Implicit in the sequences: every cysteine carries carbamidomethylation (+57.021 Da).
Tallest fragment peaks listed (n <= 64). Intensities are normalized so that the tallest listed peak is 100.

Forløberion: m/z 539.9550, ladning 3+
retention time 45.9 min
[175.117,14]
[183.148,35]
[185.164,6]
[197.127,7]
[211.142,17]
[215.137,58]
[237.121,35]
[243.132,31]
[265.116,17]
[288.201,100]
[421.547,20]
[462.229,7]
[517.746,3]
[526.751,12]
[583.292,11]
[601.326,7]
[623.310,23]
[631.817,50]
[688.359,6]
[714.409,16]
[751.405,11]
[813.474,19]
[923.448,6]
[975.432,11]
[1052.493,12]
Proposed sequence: EIIPLEGN[Deamidated]KGYDIR - 95%
Mods: deamidation on N8 | Elemental formula: C72H116N18O24 | Calculated mass: 1616.8410 Da | Precursor error: +1.3 ppm | Intensity explained: 78% | Bond coverage: 9 of 13
Annotation: y1 = 175.117, internal-IP-CO = 183.148, internal-IP = 211.142, a2 = 215.137, b2 = 243.132, y2 = 288.201, y11+++ = 421.547, y8++ = 462.229, y9-H2O++ = 517.746, y9++ = 526.751, y10++ = 583.292, y5 = 623.310, y11++ = 631.817, y12++ = 688.359, y6 = 751.405, y8 = 923.448, y9 = 1052.493

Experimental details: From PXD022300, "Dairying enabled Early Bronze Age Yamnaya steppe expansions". Experimental condition: organism: Homo sapiens; material: dental calculus (ancient). Digestion of the proteins employed trypsin. The measurements were made on Q Exactive HF.